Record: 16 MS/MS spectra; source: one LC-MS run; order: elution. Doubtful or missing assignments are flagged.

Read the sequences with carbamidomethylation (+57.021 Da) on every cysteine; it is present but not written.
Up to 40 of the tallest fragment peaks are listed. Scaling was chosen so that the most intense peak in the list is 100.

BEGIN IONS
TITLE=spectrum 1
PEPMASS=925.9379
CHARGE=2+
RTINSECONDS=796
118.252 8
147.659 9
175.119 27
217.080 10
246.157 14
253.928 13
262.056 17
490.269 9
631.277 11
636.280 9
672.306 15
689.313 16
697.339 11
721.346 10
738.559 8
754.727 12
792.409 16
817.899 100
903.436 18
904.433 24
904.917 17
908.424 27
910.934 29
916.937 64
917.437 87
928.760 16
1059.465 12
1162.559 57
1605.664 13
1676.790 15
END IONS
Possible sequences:
#1 SEGTSARPGSEAMVASSAR: 90%
Modified residues: none
Chemical formula: C72H123N25O30S
Share of listed intensity explained: 68%
Taxon: Mus musculus
Precursor neutral mass: 1849.861 Da
Annotation: y1 at 175.119, y2 at 246.157, y8 at 792.409, y12 at 1162.559, y17^2+ at 817.899, b2 at 217.080, b7 at 689.313, b11 at 1059.465, b13^2+ at 631.277, y9-H2O at 903.436, y9-NH3 at 904.433, b7-NH3 at 672.306, parent-H2O^2+ at 916.937, parent-NH3^2+ at 917.437

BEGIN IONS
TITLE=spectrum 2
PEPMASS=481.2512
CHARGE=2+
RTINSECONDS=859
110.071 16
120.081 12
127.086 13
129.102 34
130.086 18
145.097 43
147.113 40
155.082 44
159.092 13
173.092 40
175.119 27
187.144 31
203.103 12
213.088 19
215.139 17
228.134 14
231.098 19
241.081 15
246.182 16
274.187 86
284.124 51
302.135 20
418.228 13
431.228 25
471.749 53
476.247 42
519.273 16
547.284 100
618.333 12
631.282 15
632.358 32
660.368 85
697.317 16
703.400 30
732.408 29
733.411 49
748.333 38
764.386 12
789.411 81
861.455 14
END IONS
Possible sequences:
#1 ATELASDVR: 99%
Modified residues: none
Chemical formula: C39H68N12O16
Share of listed intensity explained: 53%
Taxon: Mus musculus
Precursor neutral mass: 960.488 Da
Annotation: y1 at 175.119, y2 at 274.187, y4 at 476.247, y5 at 547.284, y6 at 660.368, y7 at 789.411, b2 at 173.092, b3 at 302.135, b2-H2O at 155.082, b3-H2O at 284.124, a2 at 145.097, TE-CO internal at 203.103, TE-H2O internal at 213.088, TE internal at 231.098

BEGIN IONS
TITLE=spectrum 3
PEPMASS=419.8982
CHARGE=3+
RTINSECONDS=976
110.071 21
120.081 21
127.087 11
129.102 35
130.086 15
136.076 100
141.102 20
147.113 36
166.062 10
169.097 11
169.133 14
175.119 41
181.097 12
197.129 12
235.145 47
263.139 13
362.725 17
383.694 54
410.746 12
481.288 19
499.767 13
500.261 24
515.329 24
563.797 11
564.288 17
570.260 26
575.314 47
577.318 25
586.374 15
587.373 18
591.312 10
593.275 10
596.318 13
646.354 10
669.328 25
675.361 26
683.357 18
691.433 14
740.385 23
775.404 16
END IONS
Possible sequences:
#1 IQQLEDEVKR: 90%
Modified residues: none
Chemical formula: C53H92N16O19
Share of listed intensity explained: 14%
Taxon: Mus musculus
Precursor neutral mass: 1256.673 Da
Annotation: y1 at 175.119, y5 at 646.354, y6 at 775.404, y8-H2O^2+ at 499.767, y8-NH3^2+ at 500.261, y9-H2O^2+ at 563.797, y9-NH3^2+ at 564.288

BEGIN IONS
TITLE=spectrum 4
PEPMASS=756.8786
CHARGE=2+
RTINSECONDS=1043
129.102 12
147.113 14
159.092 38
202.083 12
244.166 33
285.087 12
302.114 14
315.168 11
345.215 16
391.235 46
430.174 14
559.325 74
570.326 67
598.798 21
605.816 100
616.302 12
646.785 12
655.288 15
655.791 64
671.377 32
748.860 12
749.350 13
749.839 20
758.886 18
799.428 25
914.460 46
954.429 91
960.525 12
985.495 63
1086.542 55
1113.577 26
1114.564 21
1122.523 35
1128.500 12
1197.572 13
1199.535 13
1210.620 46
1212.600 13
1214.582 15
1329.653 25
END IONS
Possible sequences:
#1 SSQPPADRDPAPFK: 90%
Modified residues: none
Chemical formula: C66H101N19O22
Share of listed intensity explained: 37%
Taxon: Mus musculus
Precursor neutral mass: 1511.743 Da
Annotation: y1 at 147.113, y3 at 391.235, y5 at 559.325, y10 at 1113.577, y11 at 1210.620, y11^2+ at 605.816, b9 at 954.429, b11 at 1122.523, y1-H2O at 129.102

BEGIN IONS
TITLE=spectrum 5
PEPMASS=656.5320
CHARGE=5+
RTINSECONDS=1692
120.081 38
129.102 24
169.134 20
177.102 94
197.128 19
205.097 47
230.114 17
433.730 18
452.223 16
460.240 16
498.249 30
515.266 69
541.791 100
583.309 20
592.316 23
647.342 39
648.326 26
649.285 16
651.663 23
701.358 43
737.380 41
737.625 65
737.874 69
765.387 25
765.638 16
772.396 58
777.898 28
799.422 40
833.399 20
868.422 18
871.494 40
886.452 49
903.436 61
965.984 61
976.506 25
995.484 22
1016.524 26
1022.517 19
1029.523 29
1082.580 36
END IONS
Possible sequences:
#1 GFQPSRPTAQQEPDGKPASSPVIMASQTTHK: 60%
#2 something else: 40%
Precursor neutral mass: 3277.624 Da
Annotation: y6 at 701.358, y7 at 772.396, y8 at 903.436, y8^2+ at 452.223, y9 at 1016.524, y15^2+ at 777.898, y19^2+ at 976.506, b2 at 205.097, y1-H2O at 129.102, a2 at 177.102, Imm-F at 120.081

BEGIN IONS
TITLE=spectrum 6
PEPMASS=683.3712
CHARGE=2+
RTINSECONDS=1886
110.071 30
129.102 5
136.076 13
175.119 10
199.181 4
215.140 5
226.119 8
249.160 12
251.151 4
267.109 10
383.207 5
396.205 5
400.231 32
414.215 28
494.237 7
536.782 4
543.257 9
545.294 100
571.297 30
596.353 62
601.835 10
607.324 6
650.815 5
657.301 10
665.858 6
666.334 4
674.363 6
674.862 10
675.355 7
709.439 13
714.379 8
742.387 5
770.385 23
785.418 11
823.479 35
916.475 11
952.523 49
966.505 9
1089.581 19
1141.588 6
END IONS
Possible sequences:
#1 YLHENLPVPQR: 99%
Modified residues: none
Chemical formula: C62H96N18O17
Share of listed intensity explained: 81%
Taxon: Mus musculus
Precursor neutral mass: 1364.728 Da
Annotation: y1 at 175.119, y3 at 400.231, y5 at 596.353, y6 at 709.439, y7 at 823.479, y8 at 952.523, y9 at 1089.581, y9^2+ at 545.294, y10^2+ at 601.835, b3 at 414.215, b4 at 543.257, b5 at 657.301, b6 at 770.385, b8 at 966.505, y3-NH3 at 383.207, y9-NH3^2+ at 536.782, b3-H2O at 396.205, a2 at 249.160, a6 at 742.387, parent-H2O^2+ at 674.363, PQ internal at 226.119, LH internal at 251.151, HE internal at 267.109, LHEN internal at 494.237, Imm-H at 110.071, Imm-Y at 136.076

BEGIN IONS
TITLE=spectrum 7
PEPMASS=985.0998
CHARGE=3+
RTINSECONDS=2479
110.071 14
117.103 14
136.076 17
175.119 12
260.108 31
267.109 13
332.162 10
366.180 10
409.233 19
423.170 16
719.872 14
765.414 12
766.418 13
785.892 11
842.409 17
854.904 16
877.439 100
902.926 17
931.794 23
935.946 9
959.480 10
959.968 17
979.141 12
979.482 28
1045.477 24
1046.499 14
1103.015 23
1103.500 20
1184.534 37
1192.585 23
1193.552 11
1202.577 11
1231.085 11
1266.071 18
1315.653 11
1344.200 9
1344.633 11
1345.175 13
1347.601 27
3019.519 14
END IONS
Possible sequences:
#1 VCYYYDGDIGNYYYGQGHPMKPHR: 90%
Modified residues: only the fixed ones
Chemical formula: C134H181N35O38S2
Share of listed intensity explained: 37%
Taxon: Mus musculus
Precursor neutral mass: 2952.278 Da
Annotation: y1 at 175.119, y3 at 409.233, y6 at 765.414, y15^2+ at 902.926, y18^2+ at 1045.477, y19^2+ at 1103.015, y20^2+ at 1184.534, y21^2+ at 1266.071, y22^2+ at 1347.601, b2 at 260.108, b3 at 423.170, Imm-H at 110.071, Imm-Y at 136.076

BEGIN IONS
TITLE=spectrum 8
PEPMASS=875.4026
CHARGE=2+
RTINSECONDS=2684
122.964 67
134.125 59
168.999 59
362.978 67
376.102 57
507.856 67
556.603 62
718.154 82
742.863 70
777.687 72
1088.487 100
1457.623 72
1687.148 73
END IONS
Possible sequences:
#1 EEYGENPLRDAEEAK: 60%
#2 something else: 40%
Precursor neutral mass: 1748.791 Da
Annotation: b9 at 1088.487

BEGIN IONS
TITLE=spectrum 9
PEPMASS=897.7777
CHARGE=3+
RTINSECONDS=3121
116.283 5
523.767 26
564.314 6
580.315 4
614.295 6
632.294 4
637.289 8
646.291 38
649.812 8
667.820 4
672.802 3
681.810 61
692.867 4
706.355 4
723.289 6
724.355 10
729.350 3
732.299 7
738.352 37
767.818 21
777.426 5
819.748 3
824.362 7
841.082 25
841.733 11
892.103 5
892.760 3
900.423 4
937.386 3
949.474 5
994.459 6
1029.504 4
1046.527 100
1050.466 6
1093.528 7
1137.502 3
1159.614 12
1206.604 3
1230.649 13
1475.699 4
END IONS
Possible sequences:
#1 RLQEDKEQMAQQLVEETQGFQR: 60%
#2 something else: 40%
Precursor neutral mass: 2690.311 Da
Annotation: y8 at 994.459, y9 at 1093.528, y10 at 1206.604, parent-NH3^3+ at 892.103

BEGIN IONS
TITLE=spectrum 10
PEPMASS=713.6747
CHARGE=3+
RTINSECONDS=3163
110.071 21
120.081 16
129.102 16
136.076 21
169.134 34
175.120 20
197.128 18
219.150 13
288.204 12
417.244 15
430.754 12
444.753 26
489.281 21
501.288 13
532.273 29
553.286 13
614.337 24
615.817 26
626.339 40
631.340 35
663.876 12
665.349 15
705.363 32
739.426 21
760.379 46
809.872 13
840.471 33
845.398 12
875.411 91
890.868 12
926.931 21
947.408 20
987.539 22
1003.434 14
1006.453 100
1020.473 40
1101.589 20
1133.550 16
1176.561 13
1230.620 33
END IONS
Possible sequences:
#1 INKGEYGNSGIMDEVDELR: 99%
Modified residues: none
Chemical formula: C89H143N25O34S
Share of listed intensity explained: 48%
Taxon: Mus musculus
Precursor neutral mass: 2138.002 Da
Annotation: y1 at 175.120, y2 at 288.204, y3 at 417.244, y4 at 532.273, y5 at 631.340, y6 at 760.379, y7 at 875.411, y8 at 1006.453, y10 at 1176.561, b6 at 705.363, b10 at 1020.473, b11 at 1133.550, b10-NH3 at 1003.434, Imm-Y at 136.076

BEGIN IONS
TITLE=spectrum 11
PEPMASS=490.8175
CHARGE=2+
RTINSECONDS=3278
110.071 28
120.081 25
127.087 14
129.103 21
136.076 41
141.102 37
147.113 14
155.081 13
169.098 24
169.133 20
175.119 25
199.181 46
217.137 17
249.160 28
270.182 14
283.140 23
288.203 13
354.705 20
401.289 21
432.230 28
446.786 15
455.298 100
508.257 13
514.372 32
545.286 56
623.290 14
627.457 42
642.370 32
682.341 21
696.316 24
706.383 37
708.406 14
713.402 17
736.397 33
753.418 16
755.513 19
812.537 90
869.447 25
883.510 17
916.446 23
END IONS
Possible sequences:
#1 GPAQLILIR: 99%
Modified residues: none
Chemical formula: C45H81N13O11
Share of listed intensity explained: 16%
Precursor neutral mass: 979.620 Da
Annotation: y1 at 175.119, y2 at 288.203, y3 at 401.289, y4 at 514.372, y5 at 627.457, y6 at 755.513, b2 at 155.081, a2 at 127.087

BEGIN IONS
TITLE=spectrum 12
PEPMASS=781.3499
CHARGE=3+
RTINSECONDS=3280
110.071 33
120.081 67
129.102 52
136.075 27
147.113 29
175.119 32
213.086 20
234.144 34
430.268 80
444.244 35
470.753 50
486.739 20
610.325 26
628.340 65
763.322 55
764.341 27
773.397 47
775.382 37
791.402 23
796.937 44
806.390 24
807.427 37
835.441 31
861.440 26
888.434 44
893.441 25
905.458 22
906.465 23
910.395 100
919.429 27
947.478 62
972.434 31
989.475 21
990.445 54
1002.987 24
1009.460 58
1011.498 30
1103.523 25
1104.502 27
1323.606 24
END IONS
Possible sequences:
#1 KGGEFDEFVNDDTDDDLPVSK: 99%
Modified residues: none
Chemical formula: C100H148N24O41
Share of listed intensity explained: 40%
Taxon: Mus musculus
Precursor neutral mass: 2341.028 Da
Annotation: y1 at 147.113, y2 at 234.144, y4 at 430.268, y7 at 773.397, y8 at 888.434, y9 at 989.475, y10 at 1104.502, b7 at 763.322, b8 at 910.395, b9 at 1009.460, y1-H2O at 129.102, Imm-F at 120.081

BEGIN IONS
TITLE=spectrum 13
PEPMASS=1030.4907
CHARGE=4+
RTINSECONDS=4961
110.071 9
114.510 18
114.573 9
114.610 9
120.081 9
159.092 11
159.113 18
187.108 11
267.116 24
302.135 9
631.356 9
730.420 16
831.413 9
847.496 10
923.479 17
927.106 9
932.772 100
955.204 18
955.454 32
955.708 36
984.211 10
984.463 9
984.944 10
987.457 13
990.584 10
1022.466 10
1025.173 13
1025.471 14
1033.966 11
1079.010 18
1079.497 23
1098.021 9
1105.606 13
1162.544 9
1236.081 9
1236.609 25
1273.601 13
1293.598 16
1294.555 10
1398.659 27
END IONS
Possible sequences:
#1 SVDPGEDNVTEQTNHIIIPSYASWFDYNCIHVIER: 60%
#2 something else: 40%
Precursor neutral mass: 4117.934 Da
Annotation: y17^2+ at 1079.010, y32^4+ at 955.204, b2 at 187.108, b3 at 302.135, a2 at 159.113, Imm-H at 110.071, Imm-F at 120.081, Imm-W at 159.092, y32^4+ 13C at 955.454, y32^4+ 13C2 at 955.708

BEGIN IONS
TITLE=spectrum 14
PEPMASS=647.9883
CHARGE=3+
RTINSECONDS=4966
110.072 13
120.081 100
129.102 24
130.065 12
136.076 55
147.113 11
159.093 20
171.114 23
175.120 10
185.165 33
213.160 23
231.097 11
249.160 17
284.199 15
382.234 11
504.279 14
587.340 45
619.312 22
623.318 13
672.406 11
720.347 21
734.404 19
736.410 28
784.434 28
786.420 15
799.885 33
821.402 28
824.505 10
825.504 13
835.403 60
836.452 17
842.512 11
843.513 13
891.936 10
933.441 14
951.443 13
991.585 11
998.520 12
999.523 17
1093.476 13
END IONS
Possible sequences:
#1 KYQDWGWEILQSFNK: 90%
Modified residues: none
Chemical formula: C92H128N22O25
Share of listed intensity explained: 30%
Taxon: Mus musculus
Precursor neutral mass: 1940.943 Da
Annotation: y1 at 147.113, y5 at 623.318, y6 at 736.410, b8 at 1093.476, y1-H2O at 129.102, Imm-F at 120.081, Imm-Y at 136.076, Imm-W at 159.093
Likely interfering peptide: VLALSVETEYTFPLTEK/3 at m/z 647.35, with b2 at 213.160, b3 at 284.199, y5 at 587.340, y6 at 734.404, y8 at 998.520

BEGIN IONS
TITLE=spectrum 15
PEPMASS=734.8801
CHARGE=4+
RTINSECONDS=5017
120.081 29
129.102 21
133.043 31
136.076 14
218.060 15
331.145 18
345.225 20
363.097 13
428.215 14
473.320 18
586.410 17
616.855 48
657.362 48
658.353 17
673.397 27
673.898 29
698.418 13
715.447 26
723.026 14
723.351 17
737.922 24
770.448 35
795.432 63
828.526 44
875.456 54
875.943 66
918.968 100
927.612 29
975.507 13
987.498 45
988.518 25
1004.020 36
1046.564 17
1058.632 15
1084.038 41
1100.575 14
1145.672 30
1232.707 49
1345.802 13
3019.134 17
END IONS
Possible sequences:
#1 TKDLQAICGLSCDELSSMVLELKGLR: 98%
Modified residues: only the fixed ones
Chemical formula: C123H214N34O42S3
Share of listed intensity explained: 81%
Taxon: Mus musculus
Precursor neutral mass: 2935.491 Da
Annotation: y3 at 345.225, y4 at 473.320, y5 at 586.410, y6 at 715.447, y7 at 828.526, y8 at 927.612, y9 at 1058.632, y10 at 1145.672, y11 at 1232.707, y11^2+ at 616.855, y12 at 1345.802, y12^2+ at 673.397, y13^2+ at 737.922, y14^2+ at 795.432, y15^2+ at 875.456, y16^2+ at 918.968, y17^2+ at 975.507, y18^2+ at 1004.020, y19^2+ at 1084.038, y19^3+ at 723.026, b6 at 657.362, b7 at 770.448, b9 at 987.498, b10 at 1100.575, y6-NH3 at 698.418, CG internal at 218.060, ICG internal at 331.145, SCD internal at 363.097, DLQA internal at 428.215, Imm-C(cam) at 133.043, y12^2+ 13C at 673.898

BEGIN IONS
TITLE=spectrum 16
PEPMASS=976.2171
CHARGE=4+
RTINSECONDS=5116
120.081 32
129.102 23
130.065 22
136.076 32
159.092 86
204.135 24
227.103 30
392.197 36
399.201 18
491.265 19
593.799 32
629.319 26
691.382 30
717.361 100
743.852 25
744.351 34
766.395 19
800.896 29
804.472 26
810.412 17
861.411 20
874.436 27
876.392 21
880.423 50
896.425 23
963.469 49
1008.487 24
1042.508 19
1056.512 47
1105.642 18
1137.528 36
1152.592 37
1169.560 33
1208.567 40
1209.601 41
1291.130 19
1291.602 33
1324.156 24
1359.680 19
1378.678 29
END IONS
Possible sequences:
#1 KFVQSGSHLLFSAESFCWPEWGLAEQYPEVGMGK: 90%
Modified residues: only the fixed ones
Chemical formula: C180H257N43O51S2
Share of listed intensity explained: 58%
Taxon: Mus musculus
Precursor neutral mass: 3900.839 Da
Annotation: y2 at 204.135, y4 at 392.197, y5 at 491.265, y7 at 717.361, y8 at 880.423, y9 at 1008.487, y10 at 1137.528, y11 at 1208.567, y13 at 1378.678, b14^2+ at 766.395, b17^2+ at 963.469, b18^2+ at 1056.512, b20^2+ at 1169.560, y1-H2O at 129.102, b16-H2O^2+ at 874.436, PE internal at 227.103, Imm-F at 120.081, Imm-Y at 136.076, Imm-W at 159.092

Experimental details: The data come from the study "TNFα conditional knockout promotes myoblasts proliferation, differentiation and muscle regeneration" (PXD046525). The sample is from Mus musculus. Sample conditions: material: primary myoblasts; genotype: floxed control (Tnf flox); time: 2 days differentiation; extract: nuclear protein fraction. Enzyme used for proteolysis: trypsin. Tandem mass spectra were obtained on Orbitrap Exploris 480 by means of HCD fragmentation.